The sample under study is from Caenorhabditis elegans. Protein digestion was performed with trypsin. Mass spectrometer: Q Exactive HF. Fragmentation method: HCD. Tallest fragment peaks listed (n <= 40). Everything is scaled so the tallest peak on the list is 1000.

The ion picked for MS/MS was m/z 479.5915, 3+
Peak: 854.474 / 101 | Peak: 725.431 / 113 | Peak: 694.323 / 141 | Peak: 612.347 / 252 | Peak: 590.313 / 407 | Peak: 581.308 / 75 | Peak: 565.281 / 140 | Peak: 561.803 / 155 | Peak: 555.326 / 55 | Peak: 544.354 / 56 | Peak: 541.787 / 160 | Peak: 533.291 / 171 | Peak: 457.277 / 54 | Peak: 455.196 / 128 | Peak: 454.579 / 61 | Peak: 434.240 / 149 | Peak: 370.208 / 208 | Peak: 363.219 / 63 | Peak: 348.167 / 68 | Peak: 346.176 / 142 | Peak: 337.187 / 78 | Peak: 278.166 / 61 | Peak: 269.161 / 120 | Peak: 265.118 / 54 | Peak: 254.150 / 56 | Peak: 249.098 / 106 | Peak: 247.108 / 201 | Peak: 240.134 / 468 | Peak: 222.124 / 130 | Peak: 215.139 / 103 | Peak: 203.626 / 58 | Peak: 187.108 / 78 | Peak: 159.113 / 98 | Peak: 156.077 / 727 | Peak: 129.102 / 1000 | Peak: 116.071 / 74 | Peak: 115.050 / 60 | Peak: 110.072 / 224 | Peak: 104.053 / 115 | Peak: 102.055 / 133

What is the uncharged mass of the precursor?
First m/z − 1.00728, then × 3: 1435.753 Da.

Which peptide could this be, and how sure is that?
EKPPMELK[GG]TLH (high)

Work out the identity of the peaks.
102.055 a1, 104.053 Imm-M, 110.072 Imm-H, 156.077 y1, 215.139 int(TL), 240.134 b2-H2O, 269.161 y2, 337.187 b3-H2O, 363.219 y5 2+, 370.208 y3, 434.240 b4-H2O, 455.196 int(PPME), 457.277 int(LK[GG]T), 541.787 y8 2+, 565.281 b5-H2O, 581.308 y9-H2O 2+, 590.313 y9 2+, 612.347 y4, 694.323 b6-H2O, 725.431 y5, 854.474 y6

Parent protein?
RING-type domain-containing protein (CELE_F43C11.7, Q9U5C1), residues 273 to 283.

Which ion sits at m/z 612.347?
m/z 612.347 is assigned as y4, that is, the last 4 residues (KTLH), charge 1+.